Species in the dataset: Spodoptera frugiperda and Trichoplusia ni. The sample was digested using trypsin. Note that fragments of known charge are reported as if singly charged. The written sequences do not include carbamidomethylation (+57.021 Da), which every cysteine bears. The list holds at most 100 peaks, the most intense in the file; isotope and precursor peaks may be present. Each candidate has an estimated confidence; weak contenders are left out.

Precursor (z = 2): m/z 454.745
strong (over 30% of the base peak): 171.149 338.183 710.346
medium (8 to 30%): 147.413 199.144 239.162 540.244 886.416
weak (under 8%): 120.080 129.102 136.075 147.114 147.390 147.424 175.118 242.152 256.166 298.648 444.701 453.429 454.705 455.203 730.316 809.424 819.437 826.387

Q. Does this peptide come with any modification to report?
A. Yes. What should be reported: deamidation on N6.

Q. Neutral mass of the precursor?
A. Take the m/z, subtract 1.00728, multiply what remains by 2, and you get 907.475 Da.

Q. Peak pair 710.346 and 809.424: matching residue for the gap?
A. The gap amounts to 99.078; the matching residue is valine (V) at residue mass 99.068.

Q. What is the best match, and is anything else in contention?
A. VVGLSN[+0.9840]YR - 99%

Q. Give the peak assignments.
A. 175.12 -> y1 | 338.18 -> y2 | 540.24 -> y4 | 710.35 -> y6 | 809.42 -> y7 | 199.14 -> b2 | 256.17 -> b3 | 171.15 -> a2 | 136.08 -> imm(Y)

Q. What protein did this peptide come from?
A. Nucleolar protein 56 (LOC118270631, A0A9R0D6V7, Spodoptera frugiperda), residues 273 to 280; it is shared, with other genes numbering 2.